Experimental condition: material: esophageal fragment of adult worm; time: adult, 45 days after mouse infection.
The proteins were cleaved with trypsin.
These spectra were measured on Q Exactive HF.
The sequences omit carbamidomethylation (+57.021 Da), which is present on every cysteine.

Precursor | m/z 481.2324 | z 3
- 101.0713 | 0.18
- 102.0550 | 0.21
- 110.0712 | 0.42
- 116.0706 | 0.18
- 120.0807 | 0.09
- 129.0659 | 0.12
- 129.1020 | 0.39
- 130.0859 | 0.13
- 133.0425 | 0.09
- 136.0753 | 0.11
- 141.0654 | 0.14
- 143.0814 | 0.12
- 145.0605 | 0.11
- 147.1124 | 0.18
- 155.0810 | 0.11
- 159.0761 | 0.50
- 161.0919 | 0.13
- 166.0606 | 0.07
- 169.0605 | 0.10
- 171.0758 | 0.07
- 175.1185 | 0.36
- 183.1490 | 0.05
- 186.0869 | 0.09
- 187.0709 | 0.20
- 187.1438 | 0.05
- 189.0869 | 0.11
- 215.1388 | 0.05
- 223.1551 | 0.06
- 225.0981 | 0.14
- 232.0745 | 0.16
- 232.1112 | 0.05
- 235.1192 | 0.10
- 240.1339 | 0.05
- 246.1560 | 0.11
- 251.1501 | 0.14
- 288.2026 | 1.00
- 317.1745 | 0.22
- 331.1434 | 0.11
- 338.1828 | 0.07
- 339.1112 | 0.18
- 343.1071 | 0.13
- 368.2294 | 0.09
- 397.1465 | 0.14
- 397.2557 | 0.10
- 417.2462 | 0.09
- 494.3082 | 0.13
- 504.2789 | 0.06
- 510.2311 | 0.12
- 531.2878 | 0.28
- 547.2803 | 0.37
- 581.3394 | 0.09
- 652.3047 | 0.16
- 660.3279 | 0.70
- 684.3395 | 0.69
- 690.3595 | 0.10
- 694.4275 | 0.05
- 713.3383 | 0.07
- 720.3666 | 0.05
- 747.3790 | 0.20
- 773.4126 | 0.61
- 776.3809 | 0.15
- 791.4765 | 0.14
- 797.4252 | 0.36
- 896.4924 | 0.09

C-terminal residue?
The residue is arginine (R).

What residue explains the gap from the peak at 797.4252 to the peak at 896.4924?
Between the peaks lies a gap of 99.0672, matching valine (V), for which the residue mass is 99.0684.

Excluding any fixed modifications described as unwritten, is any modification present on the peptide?
None.

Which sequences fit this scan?
DAQACVIHGSDLR, secure

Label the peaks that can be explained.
[(175.1185, "y1"), (288.2026, "y2"), (547.2803, "y5"), (684.3395, "y6"), (797.4252, "y7"), (896.4924, "y8"), (187.0709, "b2"), (169.0605, "b2-18"), (159.0761, "a2"), (331.1434, "int(ACV)"), (397.1465, "int(HGSD)"), (101.0713, "immonium Q"), (110.0712, "immonium H"), (133.0425, "immonium C(cam)")]
Probably mixed in: SHLQGEPLSPHIK (3+, m/z 481.60): y1 147.1124, b2 225.0981, b3 338.1828, y3 397.2557, y4 494.3082, y5 581.3394, b6 652.3047, y6 694.4275, y7 791.4765